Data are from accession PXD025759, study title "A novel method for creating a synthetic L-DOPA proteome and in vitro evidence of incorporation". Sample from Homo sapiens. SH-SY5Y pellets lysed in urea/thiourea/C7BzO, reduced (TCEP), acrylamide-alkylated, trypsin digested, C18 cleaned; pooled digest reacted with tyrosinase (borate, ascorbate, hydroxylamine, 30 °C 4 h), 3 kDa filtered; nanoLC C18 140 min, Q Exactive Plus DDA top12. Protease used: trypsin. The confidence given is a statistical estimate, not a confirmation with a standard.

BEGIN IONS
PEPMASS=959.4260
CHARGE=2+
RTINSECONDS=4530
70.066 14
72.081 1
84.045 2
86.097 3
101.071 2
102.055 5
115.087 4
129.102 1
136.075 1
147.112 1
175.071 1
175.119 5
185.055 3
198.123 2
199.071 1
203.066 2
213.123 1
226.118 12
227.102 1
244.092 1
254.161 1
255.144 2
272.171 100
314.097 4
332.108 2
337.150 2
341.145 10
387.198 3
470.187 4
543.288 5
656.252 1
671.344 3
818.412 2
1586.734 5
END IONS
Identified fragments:
ion	m/z
y1	175.119
y2	272.171
y3	387.198
y5	543.288
y6	671.344
y7	818.412
y14	1586.734
b2	203.066
b3	332.108
y2-H2O	254.161
y2-NH3	255.144
b2-H2O	185.055
b3-H2O	314.097
a2	175.071
PQ-CO internal	198.123
PQ internal	226.118
EP internal	227.102
QD internal	244.092
PQD internal	341.145
EPQD internal	470.187
PQDEGE internal	656.252
immonium P	70.066
immonium V	72.081
immonium E-H2O	84.045
immonium L/I	86.097
immonium Q	101.071
immonium E	102.055
Assignment: N(deam)SEPQDEGELFQGVDPR
Estimated confidence: 95%
Could also be: nothing close
Modifications: deamidation on N1
Formula: C80H120N22O33
Error: -0.7 ppm
Matched intensity: 94%
Cleavages seen: 8 of 16
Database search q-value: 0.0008
Protein: Neurosecretory protein VGF (VGF, O15240)
Position in protein: 64-80
Taxon: Homo sapiens
Order taken from the database: N1-S2, P4-L10, G13-V14